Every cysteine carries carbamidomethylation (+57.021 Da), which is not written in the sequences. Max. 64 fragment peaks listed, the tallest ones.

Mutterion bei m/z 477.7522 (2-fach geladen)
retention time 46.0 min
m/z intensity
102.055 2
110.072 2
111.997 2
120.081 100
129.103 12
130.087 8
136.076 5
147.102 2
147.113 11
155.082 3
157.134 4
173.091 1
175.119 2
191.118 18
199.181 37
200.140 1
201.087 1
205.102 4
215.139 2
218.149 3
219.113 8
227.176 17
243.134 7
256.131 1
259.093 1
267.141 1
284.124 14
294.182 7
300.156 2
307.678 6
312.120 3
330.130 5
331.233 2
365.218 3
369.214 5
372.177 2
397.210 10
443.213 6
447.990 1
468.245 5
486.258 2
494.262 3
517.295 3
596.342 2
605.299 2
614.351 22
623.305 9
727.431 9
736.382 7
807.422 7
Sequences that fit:
1. FAIEEAFK (prob. 99%)
Mods: none; Molecular formula: C46H67N9O13; Monoisotopic mass: 953.4858 Da; Error: +4.2 ppm; Share of listed intensity explained: 57%; Bond coverage: 7 of 7; From protein: Acetyltransferase (TPE_1014, S5ZTP5); Stretches of unproven order: none
Fragment annotation:
147.11  y1
294.18  y2
365.22  y3
494.26  y4
623.31  y5
736.38  y6
807.42  y7
219.11  b2
129.10  y1-18
130.09  y1-17
605.30  y5-18
191.12  a2
173.09  int EA-28
201.09  int EA
215.14  int IE-28
243.13  int IE
259.09  int EE
312.12  int EEA-18
330.13  int EEA
372.18  int IEE
443.21  int AIEE
102.06  imm(E)
120.08  imm(F)

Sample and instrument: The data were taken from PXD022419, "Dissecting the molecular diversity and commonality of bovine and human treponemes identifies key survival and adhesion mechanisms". Sample conditions: organism: Treponema pedis; material: cell pellet. Protease for the digest: trypsin. The mass spectrometer used for acquisition was Q Exactive.